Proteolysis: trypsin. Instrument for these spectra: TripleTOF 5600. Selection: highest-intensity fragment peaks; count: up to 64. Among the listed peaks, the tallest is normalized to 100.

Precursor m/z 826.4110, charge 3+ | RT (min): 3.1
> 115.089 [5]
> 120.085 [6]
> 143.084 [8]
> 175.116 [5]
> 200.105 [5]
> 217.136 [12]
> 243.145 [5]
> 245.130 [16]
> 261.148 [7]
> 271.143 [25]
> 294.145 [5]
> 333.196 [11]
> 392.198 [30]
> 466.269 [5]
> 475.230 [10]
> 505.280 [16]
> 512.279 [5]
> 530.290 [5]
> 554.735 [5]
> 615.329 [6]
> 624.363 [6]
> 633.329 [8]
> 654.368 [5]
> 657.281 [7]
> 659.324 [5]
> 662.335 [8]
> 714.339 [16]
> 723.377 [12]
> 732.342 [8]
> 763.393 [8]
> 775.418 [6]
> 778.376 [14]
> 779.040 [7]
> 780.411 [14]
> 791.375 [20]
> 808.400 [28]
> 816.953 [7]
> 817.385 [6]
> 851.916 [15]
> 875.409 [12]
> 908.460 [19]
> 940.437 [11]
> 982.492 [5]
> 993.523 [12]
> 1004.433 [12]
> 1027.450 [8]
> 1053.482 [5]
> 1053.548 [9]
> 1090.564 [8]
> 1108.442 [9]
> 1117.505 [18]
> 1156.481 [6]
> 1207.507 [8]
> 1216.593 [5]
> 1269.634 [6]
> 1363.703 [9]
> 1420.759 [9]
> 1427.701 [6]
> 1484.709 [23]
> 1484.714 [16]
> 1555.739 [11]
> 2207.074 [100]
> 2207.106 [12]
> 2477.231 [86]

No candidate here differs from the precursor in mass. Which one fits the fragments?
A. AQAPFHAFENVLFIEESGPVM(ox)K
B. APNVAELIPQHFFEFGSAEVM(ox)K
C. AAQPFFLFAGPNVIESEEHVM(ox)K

C
Count the b and y ions that match: 5 for A, 1 for B and 19 for C.

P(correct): 0.99
What each peak is: 143.084 = b2; 243.145 = a3; 271.143 = b3; 294.145 = y2; 392.198 = int PFF; 505.280 = int PFFL; 659.324 = y5; 662.335 = b6; 714.339 = y12^2; 775.418 = b7; 778.376 = y14^2; 851.916 = y15^2; 875.409 = y7; 908.460 = y16^2; 940.437 = y8-64; 993.523 = b9; 1004.433 = y8; 1117.505 = y9; 1216.593 = y10; 1427.701 = y12; 1484.709 = y13; 1555.739 = y14; 2207.074 = y19; 2477.231 = parent